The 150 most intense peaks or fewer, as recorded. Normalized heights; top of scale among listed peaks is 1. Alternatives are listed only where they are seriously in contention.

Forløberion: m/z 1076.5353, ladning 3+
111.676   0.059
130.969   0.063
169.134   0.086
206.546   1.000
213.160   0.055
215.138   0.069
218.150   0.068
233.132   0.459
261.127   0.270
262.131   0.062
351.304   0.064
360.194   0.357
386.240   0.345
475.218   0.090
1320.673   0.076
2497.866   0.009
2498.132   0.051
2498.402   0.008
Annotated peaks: 218.150 [y2 +AK], 386.240 [y4 +PA], 261.127 [b2 +M[Oxidation]L], 360.194 [b3 +V], 475.218 [b4 +D], 233.132 [a2], 213.160 [internal-LV], 215.138 [internal-IT], 262.131 [b2+i]
Candidates:
1) M[Oxidation]LVDSLGDIVITNDGATILDEM[Oxidation]DIQHPAAK [tentative]

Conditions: Sample from Pyrococcus furiosus. Recorded for this sample: material: His-tag affinity eluate from cell lysate; genotype: His-tagged rpoD (RNA polymerase subunit D); treatment: pulldown bait: His-tagged RNA polymerase; time: 12 hours growth; medium: half-strength SME with yeast extract, peptone, pyruvate; setting: 95 °C, anaerobic. Protease: trypsin. The mass spectrometer used for acquisition was Q Exactive HF.